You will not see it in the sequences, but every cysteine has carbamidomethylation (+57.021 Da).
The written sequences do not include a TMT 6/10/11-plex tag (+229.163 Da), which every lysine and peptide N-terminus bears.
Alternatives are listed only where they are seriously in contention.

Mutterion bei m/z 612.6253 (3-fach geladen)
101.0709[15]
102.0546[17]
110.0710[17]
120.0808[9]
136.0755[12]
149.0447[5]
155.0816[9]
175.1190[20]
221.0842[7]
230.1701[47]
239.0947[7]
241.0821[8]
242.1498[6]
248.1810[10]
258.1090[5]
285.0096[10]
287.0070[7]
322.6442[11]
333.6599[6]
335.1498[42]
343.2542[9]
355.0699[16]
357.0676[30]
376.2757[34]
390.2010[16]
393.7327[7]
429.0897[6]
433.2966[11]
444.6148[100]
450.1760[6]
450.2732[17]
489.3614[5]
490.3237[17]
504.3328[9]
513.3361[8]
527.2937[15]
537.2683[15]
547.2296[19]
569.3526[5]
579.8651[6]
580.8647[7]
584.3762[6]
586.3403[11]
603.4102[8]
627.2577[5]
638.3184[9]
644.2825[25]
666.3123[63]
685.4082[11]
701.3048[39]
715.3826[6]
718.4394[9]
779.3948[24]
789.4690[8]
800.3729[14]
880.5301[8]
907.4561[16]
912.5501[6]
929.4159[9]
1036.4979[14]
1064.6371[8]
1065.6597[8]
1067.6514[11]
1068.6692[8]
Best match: CFELQEVGPPDCR
Probability: 99%
Also possible: none
Chemical formula: C75[13C]4H123N20[15N]O25S2
Monoisotopic mass: 1834.8545 Da
Precursor error: -0.2 ppm
Share of listed intensity explained: 46%
Cleavages seen: 12 of 12
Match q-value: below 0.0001
Observed mass: 1834.854 Da
Residues the ladder does not order: none
Peaks accounted for: 101.0709 Imm-Q, 102.0546 Imm-E, 120.0808 Imm-F, 175.1190 y1, 230.1701 tag ion, 322.6442 y5^2, 335.1498 y2, 390.2010 b1, 450.1760 y3, 537.2683 b2, 547.2296 y4, 627.2577 y5-17, 638.3184 a3, 644.2825 y5, 666.3123 b3, 701.3048 y6, 779.3948 b4, 800.3729 y7, 907.4561 b5, 929.4159 y8, 1036.4979 b6

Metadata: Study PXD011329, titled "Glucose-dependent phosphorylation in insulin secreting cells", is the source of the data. Sample origin: Rattus norvegicus. Conditions of this sample: strain: INS-1E; material: cell lysate; medium: Krebs-Ringer bicarbonate HEPES buffer; multiplexed conditions: high glucose 16.7 mM and low glucose 2.5 mM at 5, 30 and 60 min. The proteins had been digested by trypsin. The data come from LTQ Orbitrap Elite.